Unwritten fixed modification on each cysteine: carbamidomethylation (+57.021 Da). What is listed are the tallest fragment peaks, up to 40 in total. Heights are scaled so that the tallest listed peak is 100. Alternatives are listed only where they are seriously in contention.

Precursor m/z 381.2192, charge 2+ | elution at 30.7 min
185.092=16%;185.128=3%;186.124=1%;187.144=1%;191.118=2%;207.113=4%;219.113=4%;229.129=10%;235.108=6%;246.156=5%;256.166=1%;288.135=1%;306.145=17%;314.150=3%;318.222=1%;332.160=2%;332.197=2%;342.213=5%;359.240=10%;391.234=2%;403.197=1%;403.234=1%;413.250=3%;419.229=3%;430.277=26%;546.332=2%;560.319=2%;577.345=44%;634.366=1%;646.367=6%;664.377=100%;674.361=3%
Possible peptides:
1) PSFAIAR (near certain, 99%)
Calculated mass: 760.4232 Da | Mass error: +0.9 ppm | Matched intensity: 96% | Backbone bonds with an ion: 5 of 6 | From protein: Oxidoreductase-like domain-containing protein (CTHT_0044890, G0S982) | Taxon: Chaetomium thermophilum
Explained peaks:
m/z 664.38: y6
m/z 577.35: y5
m/z 430.28: y4
m/z 306.15: internal SFA
m/z 185.09: b2
m/z 229.13: y2-NH3
m/z 359.24: y3
m/z 235.11: internal SF
m/z 646.37: y6-H2O
m/z 246.16: y2
m/z 342.21: y3-NH3
m/z 219.11: internal FA
m/z 207.11: internal SF-CO
m/z 185.13: internal AI
m/z 314.15: b3-H2O
m/z 419.23: internal SFAI
m/z 413.25: y4-NH3
m/z 332.20: internal FAI
m/z 332.16: b3
m/z 560.32: y5-NH3
m/z 191.12: internal FA-CO
m/z 403.20: b4
m/z 403.23: internal FAIA
m/z 288.14: internal SFA-H2O
m/z 256.17: internal AIA

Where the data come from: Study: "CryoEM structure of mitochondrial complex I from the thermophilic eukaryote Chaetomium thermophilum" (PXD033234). Sample: Thermochaetoides thermophila. The sample: material: purified mitochondrial complex I. Digestion: trypsin. Which instrument and fragmentation? Orbitrap Fusion Lumos and HCD.